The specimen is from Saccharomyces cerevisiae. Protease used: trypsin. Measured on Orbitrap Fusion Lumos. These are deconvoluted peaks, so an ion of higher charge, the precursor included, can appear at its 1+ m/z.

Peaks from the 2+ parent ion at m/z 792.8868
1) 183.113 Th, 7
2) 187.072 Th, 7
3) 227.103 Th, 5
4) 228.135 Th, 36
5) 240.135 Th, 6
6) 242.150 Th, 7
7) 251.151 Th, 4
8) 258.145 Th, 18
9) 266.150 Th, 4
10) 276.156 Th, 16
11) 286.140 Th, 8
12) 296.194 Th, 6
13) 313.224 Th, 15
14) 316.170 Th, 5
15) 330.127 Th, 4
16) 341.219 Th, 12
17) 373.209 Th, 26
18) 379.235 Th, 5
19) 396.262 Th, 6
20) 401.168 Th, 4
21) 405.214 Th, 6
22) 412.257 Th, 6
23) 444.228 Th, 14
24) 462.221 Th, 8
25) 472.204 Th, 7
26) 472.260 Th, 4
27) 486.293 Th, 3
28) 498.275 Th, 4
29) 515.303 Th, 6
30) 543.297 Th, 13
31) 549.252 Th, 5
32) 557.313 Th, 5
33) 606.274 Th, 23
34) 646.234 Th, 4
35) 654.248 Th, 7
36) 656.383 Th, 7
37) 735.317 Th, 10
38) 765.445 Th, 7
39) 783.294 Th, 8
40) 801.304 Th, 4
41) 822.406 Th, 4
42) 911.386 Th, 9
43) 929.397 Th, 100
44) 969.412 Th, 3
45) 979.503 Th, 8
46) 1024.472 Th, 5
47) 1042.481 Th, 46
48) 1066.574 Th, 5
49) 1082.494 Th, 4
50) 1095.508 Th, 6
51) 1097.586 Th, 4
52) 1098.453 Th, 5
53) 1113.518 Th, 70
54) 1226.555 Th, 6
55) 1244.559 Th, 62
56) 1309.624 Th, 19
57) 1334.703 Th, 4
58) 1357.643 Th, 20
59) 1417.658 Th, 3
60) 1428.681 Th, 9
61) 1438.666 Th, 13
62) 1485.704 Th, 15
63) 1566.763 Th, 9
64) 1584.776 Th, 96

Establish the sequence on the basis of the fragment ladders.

For precursor m/z 792.8868 and charge 2+: neutral mass 1583.759 Da.

y series, read from the C-terminus, starting from water plus a proton (19.018):
y2 276.156: +257.138 = possibly E + K, or R + T (order not shown)
y(n) 462.221: +186.065 = possibly W, or A + D, or E + G (order not shown)
y(n) 549.252: +87.031 = S
y(n) 606.274: +57.022 = G
y(n) 735.317: +129.043 = E
y(n) 929.397: +194.080 = possibly G + H (order not shown)
y(n) 1042.481: +113.084 = L/I
y(n) 1113.518: +71.037 = A
y(n) 1244.559: +131.041 = M
y(n) 1357.643: +113.084 = L/I
y(n) 1428.681: +71.038 = A
y(n) 1485.704: +57.023 = G
Beyond the last y ion, up to the whole peptide (MH+): 99.06 = V

Start at 1.007 (a proton) and follow the b series from the N-terminus:
b(n) 228.135: +227.128 = possibly A + R, or L/I + N, or Q + V (order not shown)
b(n) 341.219: +113.084 = L/I
b(n) 472.260: +131.041 = M
b(n) 543.297: +71.037 = A
b(n) 656.383: +113.086 = L/I
b(n) 979.503: +323.120 = possibly H + W (order not shown)
b(n) 1309.624: +330.121 = an open gap
b(n) 1438.666: +129.042 = E
Difference between MH+ less water and the last b ion: 128.09 = K

Sequence with mass gaps: VGALMAL[194.080]EGS[186.065]EK. L stands for leucine or isoleucine, which have the same mass.

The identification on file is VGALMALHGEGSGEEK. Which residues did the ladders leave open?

194.080: HG, 194.080 by calculation
186.065: GE, 186.064 by calculation
Its calculated mass is 1583.761 Da, and the precursor gives 1583.759.

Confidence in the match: 0.99
Interpreted peaks: 276.16: y2; 462.22: y4; 549.25: y5; 606.27: y6; 735.32: y7; 929.40: y9; 1042.48: y10; 1113.52: y11; 1244.56: y12; 1357.64: y13; 1428.68: y14; 1485.70: y15; 228.14: b3; 341.22: b4; 472.26: b5; 543.30: b6; 656.38: b7; 979.50: b10; 1309.62: b14; 1438.67: b15; 258.15: y2-H2O; 911.39: y9-H2O; 1024.47: y10-H2O; 1095.51: y11-H2O; 1226.56: y12-H2O; 313.22: a4; 515.30: a6; 1584.78: p; 187.07: internal GE; 242.15: internal GAL; 251.15: internal LH; 316.17: internal ALM